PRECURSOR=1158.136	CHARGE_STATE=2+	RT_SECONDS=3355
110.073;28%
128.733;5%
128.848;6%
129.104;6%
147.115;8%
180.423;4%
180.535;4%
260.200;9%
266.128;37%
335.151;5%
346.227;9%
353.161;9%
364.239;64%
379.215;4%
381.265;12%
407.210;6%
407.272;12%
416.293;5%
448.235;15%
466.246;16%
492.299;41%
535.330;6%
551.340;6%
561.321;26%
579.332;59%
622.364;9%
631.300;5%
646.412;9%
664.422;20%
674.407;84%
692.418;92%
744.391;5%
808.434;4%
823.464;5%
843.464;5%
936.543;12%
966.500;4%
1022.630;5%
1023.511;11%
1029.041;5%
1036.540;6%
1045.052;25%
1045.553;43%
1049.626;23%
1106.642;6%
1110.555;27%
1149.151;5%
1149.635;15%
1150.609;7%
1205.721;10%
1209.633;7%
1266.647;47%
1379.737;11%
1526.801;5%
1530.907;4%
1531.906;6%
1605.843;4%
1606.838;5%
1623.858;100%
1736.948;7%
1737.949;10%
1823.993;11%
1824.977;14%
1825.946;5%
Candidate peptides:
1) LIHQSLPFIGVSGGTDASQFIK	99%
Theoretical neutral mass: 2314.2321 Da
Share of listed intensity explained: 86%
Bond coverage: 17 of 21
Observed mass: 2314.257 Da
Order not shown by the fragments: S12-G13, G14-T15, D16-A17
Annotation:
- 110.073: immonium H
- 129.104: y1-H2O
- 147.115: y1
- 260.200: y2
- 266.128: int. HQ
- 335.151: int. HQS-H2O
- 346.227: b3-H2O
- 353.161: int. HQS
- 364.239: b3
- 379.215: int. IHQ
- 407.272: y3
- 466.246: int. IHQS
- 492.299: b4
- 535.330: y4
- 551.340: a5
- 561.321: b5-H2O
- 579.332: b5
- 622.364: y5
- 664.422: a6
- 674.407: b6-H2O
- 692.418: b6
- 808.434: y7
- 936.543: b8
- 966.500: y9
- 1036.540: y20-NH3++
- 1045.052: y20++
- 1045.553: y20++ 13C
- 1049.626: b9
- 1106.642: b10
- 1110.555: y11
- 1149.635: precursor-NH3++
- 1205.721: b11
- 1209.633: y12
- 1266.647: y13
- 1379.737: y14
- 1526.801: y15
- 1605.843: b16-NH3
- 1606.838: y16-NH3
- 1623.858: y16
- 1736.948: y17
- 1737.949: y17 13C
- 1823.993: y18

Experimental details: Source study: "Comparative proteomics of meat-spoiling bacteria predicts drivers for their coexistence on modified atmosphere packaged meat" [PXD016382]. Sample details: material: bacterial cells; medium: meat simulation medium; time: exponential growth phase. Digestion of the proteins employed trypsin. MS instrument: Q Exactive HF-X | fragmentation: HCD.